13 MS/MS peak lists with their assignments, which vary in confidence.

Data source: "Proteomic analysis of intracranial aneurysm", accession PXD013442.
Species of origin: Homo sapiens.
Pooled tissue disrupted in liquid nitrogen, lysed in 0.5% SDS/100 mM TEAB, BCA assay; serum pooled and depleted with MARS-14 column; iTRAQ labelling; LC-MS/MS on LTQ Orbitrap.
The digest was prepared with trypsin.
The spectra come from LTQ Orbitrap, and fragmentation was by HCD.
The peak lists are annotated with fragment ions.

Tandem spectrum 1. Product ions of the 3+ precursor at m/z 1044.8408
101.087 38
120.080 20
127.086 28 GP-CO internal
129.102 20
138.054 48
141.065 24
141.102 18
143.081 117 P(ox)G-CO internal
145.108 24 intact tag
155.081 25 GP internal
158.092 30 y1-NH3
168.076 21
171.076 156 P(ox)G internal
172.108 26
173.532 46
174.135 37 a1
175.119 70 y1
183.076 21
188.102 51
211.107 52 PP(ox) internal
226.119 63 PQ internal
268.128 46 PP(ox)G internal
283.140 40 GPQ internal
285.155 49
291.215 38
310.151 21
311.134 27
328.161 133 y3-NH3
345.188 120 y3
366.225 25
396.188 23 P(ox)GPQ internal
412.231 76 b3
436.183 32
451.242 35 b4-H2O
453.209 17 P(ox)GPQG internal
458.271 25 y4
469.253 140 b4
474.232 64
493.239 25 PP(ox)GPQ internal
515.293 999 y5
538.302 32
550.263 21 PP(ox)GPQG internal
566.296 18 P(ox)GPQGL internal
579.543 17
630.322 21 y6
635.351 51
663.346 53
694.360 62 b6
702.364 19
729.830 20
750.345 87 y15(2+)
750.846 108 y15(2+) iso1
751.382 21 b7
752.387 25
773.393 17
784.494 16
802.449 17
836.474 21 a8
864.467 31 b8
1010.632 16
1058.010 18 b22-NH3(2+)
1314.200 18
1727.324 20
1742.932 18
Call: (itraq4)-GPP(ox)GPQGLP(ox)GLAGTAGEP(ox)GRDGNP(ox)GSDGLP(ox)GR, 40%

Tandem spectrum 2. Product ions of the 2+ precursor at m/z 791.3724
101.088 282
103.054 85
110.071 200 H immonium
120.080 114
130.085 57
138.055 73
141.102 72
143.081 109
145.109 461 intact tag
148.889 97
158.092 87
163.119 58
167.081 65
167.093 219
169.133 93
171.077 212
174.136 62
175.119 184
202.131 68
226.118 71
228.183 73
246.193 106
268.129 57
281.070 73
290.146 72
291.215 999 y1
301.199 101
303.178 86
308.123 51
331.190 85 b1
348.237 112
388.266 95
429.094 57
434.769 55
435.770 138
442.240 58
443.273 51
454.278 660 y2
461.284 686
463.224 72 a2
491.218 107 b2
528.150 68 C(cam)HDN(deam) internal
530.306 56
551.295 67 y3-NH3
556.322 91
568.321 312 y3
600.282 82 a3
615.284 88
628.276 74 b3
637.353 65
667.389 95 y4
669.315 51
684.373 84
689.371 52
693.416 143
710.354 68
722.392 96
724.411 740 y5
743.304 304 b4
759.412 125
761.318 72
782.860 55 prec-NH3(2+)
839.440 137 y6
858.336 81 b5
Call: (itraq4)-WC(cam)HDN(deam)GVNYK(itraq4), 90%
Mass error: +1.1 ppm; Protein's organism: Homo sapiens

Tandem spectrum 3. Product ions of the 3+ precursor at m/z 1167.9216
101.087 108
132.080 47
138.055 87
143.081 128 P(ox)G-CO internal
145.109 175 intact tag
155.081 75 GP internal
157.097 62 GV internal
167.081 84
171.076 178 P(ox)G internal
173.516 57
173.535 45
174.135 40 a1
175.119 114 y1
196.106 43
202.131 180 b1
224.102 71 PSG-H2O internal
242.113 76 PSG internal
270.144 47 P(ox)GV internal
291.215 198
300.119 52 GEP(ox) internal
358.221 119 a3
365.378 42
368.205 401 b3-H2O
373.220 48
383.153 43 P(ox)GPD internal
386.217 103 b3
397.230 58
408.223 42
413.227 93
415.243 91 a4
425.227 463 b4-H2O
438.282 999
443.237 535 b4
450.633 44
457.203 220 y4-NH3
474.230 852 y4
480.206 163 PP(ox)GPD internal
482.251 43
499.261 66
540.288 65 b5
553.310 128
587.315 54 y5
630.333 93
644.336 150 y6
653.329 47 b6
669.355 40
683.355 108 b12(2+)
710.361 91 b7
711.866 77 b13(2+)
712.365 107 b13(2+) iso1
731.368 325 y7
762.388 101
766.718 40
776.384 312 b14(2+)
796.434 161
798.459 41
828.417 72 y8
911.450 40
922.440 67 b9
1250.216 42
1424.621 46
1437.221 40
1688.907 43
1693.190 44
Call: (itraq4)-GPSGPP(ox)GPDGNK(itraq4)GEP(ox)GVVGAVGTAGPSGPSGLP(ox)GER, 35%

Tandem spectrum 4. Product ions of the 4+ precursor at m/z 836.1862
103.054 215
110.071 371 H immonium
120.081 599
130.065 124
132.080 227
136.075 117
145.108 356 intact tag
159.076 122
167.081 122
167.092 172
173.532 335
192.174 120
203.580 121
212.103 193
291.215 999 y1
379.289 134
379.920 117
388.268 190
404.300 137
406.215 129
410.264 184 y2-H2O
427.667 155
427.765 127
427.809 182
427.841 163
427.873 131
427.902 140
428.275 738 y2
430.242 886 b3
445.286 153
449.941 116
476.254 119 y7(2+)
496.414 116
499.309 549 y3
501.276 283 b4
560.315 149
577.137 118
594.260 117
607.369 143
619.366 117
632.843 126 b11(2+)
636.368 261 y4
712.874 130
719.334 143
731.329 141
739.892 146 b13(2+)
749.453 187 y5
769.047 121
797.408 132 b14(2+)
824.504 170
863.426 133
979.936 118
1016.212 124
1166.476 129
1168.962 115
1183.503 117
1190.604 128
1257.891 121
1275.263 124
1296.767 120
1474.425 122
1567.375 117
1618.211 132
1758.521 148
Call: (itraq4)-VADALTNAVAH(cam)VDDMPNALSALSDLHAHK(itraq4), 35%

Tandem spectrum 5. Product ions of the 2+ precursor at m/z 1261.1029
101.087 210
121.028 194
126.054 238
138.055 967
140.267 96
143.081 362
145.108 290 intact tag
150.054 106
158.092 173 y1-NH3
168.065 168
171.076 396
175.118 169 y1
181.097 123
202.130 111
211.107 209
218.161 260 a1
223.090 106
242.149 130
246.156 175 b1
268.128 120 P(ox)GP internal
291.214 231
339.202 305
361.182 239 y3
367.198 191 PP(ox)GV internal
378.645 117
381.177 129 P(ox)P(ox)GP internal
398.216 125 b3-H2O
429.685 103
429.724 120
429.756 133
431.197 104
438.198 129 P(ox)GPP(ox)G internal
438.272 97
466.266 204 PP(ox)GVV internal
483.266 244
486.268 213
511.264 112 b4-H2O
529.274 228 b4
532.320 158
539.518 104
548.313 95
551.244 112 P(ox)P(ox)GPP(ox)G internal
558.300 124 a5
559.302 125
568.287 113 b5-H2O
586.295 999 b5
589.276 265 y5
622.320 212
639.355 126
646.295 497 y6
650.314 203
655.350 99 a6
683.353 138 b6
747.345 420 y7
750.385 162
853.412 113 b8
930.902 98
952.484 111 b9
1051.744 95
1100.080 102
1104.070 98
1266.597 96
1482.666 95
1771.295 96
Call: (itraq4)-TGP(ox)P(ox)GPP(ox)GVVGPQGPTGETGPMGER, 40%

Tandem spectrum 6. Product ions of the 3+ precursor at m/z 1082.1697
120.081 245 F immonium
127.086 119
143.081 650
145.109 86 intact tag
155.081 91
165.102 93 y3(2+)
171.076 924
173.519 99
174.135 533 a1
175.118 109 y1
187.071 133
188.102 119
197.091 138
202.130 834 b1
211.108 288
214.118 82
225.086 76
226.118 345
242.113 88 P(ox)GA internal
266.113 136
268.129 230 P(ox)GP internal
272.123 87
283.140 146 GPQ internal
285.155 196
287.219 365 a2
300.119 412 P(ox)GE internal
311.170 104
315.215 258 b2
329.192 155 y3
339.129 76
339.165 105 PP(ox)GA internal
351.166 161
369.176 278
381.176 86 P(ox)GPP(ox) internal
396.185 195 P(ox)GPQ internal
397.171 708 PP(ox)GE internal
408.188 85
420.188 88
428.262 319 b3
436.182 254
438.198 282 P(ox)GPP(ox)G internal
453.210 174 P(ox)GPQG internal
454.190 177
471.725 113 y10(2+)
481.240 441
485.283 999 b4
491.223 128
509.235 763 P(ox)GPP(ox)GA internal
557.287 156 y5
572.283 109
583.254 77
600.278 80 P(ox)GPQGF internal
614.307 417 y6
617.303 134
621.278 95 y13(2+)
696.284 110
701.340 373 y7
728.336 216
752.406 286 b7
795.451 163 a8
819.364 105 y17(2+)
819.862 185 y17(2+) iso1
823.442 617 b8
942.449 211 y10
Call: (itraq4)-GLP(ox)GPP(ox)GAP(ox)GPQGFQGPP(ox)GEP(ox)GEP(ox)GASGPMGPR, 35%

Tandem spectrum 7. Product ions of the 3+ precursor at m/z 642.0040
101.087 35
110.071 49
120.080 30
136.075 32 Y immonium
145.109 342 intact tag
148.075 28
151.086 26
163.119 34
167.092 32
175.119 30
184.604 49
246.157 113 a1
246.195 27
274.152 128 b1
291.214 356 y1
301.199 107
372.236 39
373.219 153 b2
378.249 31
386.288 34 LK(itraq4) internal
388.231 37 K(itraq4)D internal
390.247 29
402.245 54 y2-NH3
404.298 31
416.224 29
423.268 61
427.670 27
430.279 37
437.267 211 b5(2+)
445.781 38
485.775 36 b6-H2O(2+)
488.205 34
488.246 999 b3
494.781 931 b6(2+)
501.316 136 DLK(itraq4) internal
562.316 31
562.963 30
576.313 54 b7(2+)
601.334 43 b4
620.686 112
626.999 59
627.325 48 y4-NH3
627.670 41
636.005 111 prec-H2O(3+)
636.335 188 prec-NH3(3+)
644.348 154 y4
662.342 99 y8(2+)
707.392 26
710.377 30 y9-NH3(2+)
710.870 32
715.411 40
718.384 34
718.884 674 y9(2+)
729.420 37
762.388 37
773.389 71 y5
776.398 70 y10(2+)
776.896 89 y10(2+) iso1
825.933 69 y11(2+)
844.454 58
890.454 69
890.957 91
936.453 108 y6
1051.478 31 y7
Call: (itraq4)-EVDLK(itraq4)DYED(-h2o)QQK(itraq4), 85%
Mass error: -2.6 ppm; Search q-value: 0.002; Protein's organism: Homo sapiens

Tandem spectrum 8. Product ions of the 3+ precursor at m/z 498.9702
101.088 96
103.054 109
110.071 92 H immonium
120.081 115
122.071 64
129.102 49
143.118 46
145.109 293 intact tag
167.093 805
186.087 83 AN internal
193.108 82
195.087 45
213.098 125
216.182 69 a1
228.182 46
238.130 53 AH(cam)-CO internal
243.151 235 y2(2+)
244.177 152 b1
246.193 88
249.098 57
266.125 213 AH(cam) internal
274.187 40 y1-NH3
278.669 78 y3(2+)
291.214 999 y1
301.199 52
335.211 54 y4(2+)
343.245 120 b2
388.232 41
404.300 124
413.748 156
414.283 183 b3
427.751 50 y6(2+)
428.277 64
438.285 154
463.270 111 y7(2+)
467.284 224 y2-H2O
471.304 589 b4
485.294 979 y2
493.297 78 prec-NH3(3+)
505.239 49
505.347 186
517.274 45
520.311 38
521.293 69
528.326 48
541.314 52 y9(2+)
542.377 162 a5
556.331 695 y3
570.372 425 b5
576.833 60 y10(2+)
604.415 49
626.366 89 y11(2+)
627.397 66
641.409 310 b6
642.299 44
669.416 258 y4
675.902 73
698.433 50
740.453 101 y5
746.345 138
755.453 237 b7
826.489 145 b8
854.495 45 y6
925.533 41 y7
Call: (itraq4)-VVAGVANALAH(cam)K(itraq4), 90%
Mass error: -2.3 ppm; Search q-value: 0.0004

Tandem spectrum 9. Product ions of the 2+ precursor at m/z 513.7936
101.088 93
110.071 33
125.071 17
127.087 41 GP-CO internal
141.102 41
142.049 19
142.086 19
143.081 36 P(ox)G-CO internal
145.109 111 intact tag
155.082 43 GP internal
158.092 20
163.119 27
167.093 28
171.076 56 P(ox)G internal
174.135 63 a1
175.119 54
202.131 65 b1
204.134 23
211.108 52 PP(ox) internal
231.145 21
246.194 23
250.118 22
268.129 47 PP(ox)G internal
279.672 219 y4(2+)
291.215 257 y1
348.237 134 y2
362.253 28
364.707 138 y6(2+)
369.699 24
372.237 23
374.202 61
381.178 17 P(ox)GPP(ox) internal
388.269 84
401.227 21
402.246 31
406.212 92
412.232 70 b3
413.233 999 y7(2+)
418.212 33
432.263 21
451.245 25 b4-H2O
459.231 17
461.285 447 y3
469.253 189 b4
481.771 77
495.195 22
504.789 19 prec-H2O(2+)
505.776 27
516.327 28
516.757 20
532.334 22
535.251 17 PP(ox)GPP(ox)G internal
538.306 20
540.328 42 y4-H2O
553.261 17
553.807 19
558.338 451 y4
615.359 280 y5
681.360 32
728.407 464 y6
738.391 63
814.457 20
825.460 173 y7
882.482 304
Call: (itraq4)-GPP(ox)GPP(ox)GK(itraq4), 75%

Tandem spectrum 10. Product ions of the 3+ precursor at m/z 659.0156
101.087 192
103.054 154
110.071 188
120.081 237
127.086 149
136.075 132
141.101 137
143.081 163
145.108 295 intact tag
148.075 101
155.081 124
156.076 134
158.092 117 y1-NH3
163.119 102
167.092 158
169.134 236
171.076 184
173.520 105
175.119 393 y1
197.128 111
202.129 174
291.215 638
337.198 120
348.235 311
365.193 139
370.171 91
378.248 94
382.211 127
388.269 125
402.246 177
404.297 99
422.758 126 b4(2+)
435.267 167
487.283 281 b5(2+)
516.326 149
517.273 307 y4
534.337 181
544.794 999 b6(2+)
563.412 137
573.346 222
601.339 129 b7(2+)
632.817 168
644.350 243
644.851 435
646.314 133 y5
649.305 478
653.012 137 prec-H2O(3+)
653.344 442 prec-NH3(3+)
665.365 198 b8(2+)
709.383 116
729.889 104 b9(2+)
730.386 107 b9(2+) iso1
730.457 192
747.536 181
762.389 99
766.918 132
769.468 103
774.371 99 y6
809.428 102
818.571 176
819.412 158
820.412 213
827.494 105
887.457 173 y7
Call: (itraq4)-LQE(cam)K(itraq4)EDLQELNDR, 65% or (itraq4)-LQEK(itraq4)E(cam)DLQELNDR, 10%

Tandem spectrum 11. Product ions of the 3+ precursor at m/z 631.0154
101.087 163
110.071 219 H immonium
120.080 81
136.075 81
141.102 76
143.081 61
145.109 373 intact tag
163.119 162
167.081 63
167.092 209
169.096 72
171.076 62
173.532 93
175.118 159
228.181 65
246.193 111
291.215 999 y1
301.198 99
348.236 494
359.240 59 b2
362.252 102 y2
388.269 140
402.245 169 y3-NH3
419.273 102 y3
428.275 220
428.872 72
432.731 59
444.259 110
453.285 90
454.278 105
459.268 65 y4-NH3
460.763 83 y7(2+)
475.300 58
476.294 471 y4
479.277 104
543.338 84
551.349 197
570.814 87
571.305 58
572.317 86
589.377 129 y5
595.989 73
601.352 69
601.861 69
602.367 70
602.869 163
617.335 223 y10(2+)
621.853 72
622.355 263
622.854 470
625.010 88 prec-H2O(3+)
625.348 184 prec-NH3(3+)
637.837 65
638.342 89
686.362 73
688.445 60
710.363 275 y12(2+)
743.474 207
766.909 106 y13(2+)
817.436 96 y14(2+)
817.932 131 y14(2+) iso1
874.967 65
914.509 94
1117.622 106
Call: (itraq4)-LTIGEGQQHH(cam)LGGAK(itraq4), 40% or (itraq4)-LTIGEGQQH(cam)HLGGAK(itraq4), 35%

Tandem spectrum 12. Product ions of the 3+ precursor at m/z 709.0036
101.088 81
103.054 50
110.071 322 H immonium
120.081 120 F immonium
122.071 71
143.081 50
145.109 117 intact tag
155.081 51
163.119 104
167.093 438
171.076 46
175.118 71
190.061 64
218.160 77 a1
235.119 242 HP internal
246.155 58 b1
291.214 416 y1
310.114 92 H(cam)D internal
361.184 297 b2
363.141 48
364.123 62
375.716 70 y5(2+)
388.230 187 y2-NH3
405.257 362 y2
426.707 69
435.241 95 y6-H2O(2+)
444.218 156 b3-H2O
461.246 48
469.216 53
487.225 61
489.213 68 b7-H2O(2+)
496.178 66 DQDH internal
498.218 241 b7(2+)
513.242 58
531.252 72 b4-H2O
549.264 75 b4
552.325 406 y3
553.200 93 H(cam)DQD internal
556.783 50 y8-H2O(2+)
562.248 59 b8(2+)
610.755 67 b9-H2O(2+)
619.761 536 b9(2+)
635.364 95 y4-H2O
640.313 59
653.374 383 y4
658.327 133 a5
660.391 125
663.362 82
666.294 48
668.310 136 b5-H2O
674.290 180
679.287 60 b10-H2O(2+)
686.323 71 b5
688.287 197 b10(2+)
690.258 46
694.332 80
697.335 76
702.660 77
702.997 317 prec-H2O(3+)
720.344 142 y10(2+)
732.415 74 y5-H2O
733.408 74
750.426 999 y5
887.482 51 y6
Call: (itraq4)-TDTSHH(cam)DQDHPTFNK(itraq4), 70% or (itraq4)-TDTSHHD(cam)QDHPTFNK(itraq4), 5%

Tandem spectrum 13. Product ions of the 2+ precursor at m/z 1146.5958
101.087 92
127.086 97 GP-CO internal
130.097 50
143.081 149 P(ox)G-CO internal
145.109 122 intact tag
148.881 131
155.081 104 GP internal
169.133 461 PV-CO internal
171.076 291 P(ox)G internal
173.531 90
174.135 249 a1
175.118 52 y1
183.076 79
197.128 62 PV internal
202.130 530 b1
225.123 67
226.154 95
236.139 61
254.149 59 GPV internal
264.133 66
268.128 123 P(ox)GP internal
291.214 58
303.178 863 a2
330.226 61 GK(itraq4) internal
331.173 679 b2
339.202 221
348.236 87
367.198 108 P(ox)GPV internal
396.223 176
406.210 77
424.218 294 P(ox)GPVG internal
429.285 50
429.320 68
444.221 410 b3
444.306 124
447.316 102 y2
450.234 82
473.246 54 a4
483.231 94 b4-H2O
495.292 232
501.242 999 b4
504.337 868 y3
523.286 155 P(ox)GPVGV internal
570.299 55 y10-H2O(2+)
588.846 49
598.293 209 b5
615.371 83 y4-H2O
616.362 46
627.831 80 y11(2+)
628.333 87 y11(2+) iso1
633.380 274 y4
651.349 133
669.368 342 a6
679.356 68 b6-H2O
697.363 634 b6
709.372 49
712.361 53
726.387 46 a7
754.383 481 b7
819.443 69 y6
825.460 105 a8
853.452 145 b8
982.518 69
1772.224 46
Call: (itraq4)-GEP(ox)GPVGVQGPP(ox)GPAGEEGK(itraq4)R, 65%